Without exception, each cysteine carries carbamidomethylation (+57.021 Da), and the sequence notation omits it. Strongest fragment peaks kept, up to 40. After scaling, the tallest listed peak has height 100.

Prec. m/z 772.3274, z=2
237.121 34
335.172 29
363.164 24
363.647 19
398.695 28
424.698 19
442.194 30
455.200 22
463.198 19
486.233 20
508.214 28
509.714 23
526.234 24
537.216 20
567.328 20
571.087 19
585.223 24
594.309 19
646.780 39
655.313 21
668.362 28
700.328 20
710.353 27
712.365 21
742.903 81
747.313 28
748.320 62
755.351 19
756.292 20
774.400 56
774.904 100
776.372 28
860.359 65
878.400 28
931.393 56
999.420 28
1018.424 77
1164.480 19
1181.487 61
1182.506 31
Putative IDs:
  GGFTYSACVDDHSK, 0.90
Mods: only the fixed ones
Molecular formula: C65H94N18O24S
Calculated monoisotopic mass: 1542.6409 Da
Explained intensity: 33%
Bonds covered: 6 of 13
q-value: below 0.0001
Observed mass: 1542.640 Da
Order taken from the database: G1-T4, V9-D10, D11-K14
Fragment ions: 486.233: y4, 700.328: y6, 860.359: y7, 931.393: y8, 1018.424: y9, 509.714: y9²⁺, 1181.487: y10, 363.164: b4, 526.234: b5, 1164.480: y10-NH3, 508.214: b5-H2O, 335.172: a4

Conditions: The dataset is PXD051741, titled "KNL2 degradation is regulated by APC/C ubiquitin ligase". Organism of origin: Arabidopsis thaliana. Sample conditions: extract: IgG bead affinity purification, in-gel tryptic digest. The digestion used trypsin. Instrument | maXis.